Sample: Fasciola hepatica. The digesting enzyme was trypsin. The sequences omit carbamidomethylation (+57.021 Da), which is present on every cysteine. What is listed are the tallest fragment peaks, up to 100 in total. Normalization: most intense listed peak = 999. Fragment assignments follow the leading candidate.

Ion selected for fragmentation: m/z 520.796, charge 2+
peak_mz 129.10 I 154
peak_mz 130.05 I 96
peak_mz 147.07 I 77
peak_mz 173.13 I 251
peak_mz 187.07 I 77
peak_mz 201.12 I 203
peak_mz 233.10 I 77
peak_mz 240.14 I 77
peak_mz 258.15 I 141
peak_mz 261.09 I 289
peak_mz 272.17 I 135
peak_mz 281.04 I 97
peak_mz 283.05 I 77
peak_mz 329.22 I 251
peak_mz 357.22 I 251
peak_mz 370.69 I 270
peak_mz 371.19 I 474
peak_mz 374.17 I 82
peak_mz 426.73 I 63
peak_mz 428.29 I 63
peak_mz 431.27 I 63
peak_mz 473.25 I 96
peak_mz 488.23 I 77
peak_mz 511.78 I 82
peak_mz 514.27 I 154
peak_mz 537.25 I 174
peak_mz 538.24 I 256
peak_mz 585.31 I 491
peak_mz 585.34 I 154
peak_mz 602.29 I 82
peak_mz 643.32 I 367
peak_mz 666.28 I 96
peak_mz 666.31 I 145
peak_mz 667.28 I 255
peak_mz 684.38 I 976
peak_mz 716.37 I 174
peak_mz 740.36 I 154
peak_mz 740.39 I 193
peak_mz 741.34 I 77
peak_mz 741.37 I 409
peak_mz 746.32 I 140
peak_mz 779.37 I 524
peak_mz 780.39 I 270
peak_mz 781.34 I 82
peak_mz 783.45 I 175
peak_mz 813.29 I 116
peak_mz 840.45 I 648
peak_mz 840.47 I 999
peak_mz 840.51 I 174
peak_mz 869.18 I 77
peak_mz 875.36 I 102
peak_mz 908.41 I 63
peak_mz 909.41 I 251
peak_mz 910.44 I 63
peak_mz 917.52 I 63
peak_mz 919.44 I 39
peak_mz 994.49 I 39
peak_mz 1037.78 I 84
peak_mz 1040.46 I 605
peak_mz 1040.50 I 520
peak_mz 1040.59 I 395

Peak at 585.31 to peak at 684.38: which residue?
gap=99.07; residue=valine (V); residue mass=99.07

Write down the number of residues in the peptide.
Residue count: 10.

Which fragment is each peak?
840.47 = y8, 684.38 = y6, 585.31 = y5, 1040.59 = precursor, 357.22 = b4, 173.13 = a2, 201.12 = b2, 783.45 = y7, 514.27 = y4, 272.17 = y2, 511.78 = precursor-H2O^2, 240.14 = b3-H2O

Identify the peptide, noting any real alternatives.
TVGVVANQPR
Estimated confidence: 99%
Next best: nothing close

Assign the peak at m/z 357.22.
The signal at m/z 357.22 corresponds to b4, namely the first 4 residues (TVGV), charge 1+.

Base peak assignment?
For m/z 840.47, the assignment is y8: the last 8 residues (GVVANQPR), charge 1+.